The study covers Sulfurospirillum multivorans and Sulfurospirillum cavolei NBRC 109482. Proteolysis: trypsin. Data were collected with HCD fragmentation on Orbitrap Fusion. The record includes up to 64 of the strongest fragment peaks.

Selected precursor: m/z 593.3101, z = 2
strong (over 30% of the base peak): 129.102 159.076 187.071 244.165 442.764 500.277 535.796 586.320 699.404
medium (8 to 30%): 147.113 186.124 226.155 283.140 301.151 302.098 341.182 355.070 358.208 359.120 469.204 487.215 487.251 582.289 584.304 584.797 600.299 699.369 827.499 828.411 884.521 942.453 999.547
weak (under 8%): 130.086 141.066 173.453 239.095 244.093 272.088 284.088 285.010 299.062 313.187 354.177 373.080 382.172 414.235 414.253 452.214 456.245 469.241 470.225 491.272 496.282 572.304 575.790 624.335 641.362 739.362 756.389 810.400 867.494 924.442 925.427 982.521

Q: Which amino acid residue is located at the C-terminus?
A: Lysine, symbol K.

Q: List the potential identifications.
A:
- DADGKLVENPK - 99%

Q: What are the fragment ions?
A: [(129.102, "y1-H2O"), (130.086, "y1-NH3"), (147.113, "y1"), (159.076, "a2"), (186.124, "internal-GK"), (187.071, "b2"), (226.155, "y2-H2O"), (244.093, "internal-EN"), (244.165, "y2"), (284.088, "b3-H2O"), (301.151, "internal-DGK"), (302.098, "b3"), (341.182, "y3-NH3"), (358.208, "y3"), (359.120, "b4"), (414.235, "internal-DGKL"), (414.253, "y7^2+"), (442.764, "y8^2+"), (456.245, "internal-LVEN"), (469.204, "b5-H2O"), (469.241, "y4-H2O"), (470.225, "y4-NH3"), (487.215, "b5"), (487.251, "y4"), (491.272, "y9-H2O^2+"), (500.277, "y9^2+"), (535.796, "y10^2+"), (572.304, "a6"), (582.289, "b6-H2O"), (584.304, "p-H2O^2+"), (584.797, "p-NH3^2+"), (586.320, "y5"), (600.299, "b6"), (699.369, "b7"), (699.404, "y6"), (810.400, "b8-H2O"), (827.499, "y7"), (828.411, "b8"), (867.494, "y8-NH3"), (884.521, "y8"), (924.442, "b9-H2O"), (925.427, "b9-NH3"), (942.453, "b9"), (982.521, "y9-NH3"), (999.547, "y9")]

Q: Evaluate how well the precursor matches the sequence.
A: The deviation from the calculated m/z of 593.3091 is +1.6 ppm.

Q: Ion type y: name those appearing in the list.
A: y1, y2, y3, y4, y5, y6, y7, y8, y9 and y10.

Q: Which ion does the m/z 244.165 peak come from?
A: The signal at m/z 244.165 is annotated y2: the last 2 residues (PK), charge 1+.

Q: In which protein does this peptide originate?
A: Ribonucleotide reductase of class III (Anaerobic), large subunit (nrdD, A0AA86AIQ1, Sulfurospirillum multivorans), residues 395 to 405.